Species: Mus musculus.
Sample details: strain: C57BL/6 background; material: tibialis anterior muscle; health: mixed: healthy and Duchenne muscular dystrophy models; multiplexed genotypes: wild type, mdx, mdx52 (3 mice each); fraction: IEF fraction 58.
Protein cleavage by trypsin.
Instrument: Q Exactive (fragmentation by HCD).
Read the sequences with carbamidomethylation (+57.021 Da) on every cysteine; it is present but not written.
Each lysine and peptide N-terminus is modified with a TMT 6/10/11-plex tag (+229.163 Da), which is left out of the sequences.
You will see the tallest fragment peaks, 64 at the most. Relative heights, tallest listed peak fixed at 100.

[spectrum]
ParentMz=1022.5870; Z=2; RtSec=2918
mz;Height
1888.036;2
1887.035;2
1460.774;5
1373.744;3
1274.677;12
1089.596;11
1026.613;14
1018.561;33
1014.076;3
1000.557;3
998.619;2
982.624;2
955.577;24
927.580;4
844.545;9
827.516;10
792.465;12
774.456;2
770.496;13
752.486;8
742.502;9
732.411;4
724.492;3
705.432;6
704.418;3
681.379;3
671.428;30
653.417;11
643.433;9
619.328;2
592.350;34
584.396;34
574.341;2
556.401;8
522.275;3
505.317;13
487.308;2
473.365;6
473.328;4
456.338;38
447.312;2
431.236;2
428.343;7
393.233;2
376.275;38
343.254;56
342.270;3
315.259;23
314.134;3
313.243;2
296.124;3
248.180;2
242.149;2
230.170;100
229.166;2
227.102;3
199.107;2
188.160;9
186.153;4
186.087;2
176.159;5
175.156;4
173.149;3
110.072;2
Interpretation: LLQSVGQAPESISEK (very high)
Modified residues: only the fixed ones | Chemical formula: C84[13C]8H156N20[15N]2O29 | Precursor error: -1.1 ppm | Matched intensity: 87% | Bonds covered: 13 of 14 | Protein match: NEDD8-activating enzyme E1 regulatory subunit (Nae1, Q8VBW6) | Location: 364-378 | Organism: Mus musculus | Measured neutral mass: 2043.159 Da
Peaks accounted for: 230.170 = intact tag, 343.254 = b1, 456.338 = b2, 376.275 = y1, 592.350 = y3, 584.396 = b3, 1018.561 = y7, 671.428 = b4, 955.577 = b7, 315.259 = a1, 1026.613 = b8, 505.317 = y2, 770.496 = b5, 1274.677 = y10, 792.465 = y5, 653.417 = b4-H2O, 1089.596 = y8, 827.516 = b6, 742.502 = a5, 643.433 = a4, 752.486 = b5-H2O, 556.401 = a3, 428.343 = a2, 705.432 = y4, 1460.774 = y12, 927.580 = a7, 1014.076 = p-NH3 2+, 227.102 = int. PE, 296.124 = int. PES-H2O, 1000.557 = y7-H2O, 1373.744 = y11, 314.134 = int. PES, 574.341 = y3-H2O, 199.107 = int. PE-CO, 242.149 = int. LQ, 774.456 = y5-H2O, 487.308 = y2-H2O, 998.619 = a8, 186.087 = int. GQ